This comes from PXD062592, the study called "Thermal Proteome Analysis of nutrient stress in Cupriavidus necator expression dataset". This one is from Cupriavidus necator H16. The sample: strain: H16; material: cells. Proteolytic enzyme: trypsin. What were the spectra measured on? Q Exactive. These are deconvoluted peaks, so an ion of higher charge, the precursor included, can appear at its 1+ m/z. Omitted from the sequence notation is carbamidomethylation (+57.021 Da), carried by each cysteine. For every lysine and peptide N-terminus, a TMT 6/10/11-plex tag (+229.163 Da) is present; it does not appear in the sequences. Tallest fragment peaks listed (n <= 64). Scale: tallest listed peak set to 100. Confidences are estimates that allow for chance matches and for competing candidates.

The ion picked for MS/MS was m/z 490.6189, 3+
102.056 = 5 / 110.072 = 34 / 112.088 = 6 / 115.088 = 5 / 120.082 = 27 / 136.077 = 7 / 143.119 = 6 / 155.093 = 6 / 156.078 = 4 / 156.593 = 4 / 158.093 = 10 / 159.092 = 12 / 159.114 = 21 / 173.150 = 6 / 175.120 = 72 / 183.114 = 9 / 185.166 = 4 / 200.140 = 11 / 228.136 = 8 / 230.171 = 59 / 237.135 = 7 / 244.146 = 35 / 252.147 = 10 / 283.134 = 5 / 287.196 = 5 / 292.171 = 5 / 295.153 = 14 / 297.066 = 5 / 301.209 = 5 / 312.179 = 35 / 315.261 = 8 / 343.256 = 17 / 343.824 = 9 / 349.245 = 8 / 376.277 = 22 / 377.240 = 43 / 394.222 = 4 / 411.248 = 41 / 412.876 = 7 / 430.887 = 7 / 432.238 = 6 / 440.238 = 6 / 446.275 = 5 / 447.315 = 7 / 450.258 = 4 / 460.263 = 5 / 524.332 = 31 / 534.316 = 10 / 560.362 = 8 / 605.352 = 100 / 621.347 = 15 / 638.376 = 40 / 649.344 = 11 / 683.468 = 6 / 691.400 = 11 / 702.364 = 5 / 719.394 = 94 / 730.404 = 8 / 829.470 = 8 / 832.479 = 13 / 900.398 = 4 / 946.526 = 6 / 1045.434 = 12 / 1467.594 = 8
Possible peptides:
1. FLDNLNLVHR (prob. 0.99)
Mass error: -0.3 ppm
Intensity explained: 68%
Bonds covered: 8 of 9
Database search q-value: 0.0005
Protein match: Hypothetical membrane spanning protein (H16_A2588, Q0K8K0)
Protein positions: 82-91
Organism: Cupriavidus necator
Measured neutral mass: 1468.835 Da
Peak identities:
* 110.07 = immonium H
* 112.09 = immonium R-17
* 120.08 = immonium F
* 156.59 = y2^2+
* 158.09 = y1-17
* 175.12 = y1
* 200.14 = internal NL-28
* 228.14 = internal NL
* 230.17 = cleaved tag
* 237.14 = internal VH
* 295.15 = y2-17
* 312.18 = y2
* 349.25 = a1
* 377.24 = b1
* 394.22 = y3-17
* 411.25 = y3
* 524.33 = y4
* 605.35 = b3
* 621.35 = y5-17
* 638.38 = y5
* 691.40 = a4
* 702.36 = b4-17
* 719.39 = b4
* 832.48 = b5
* 946.53 = b6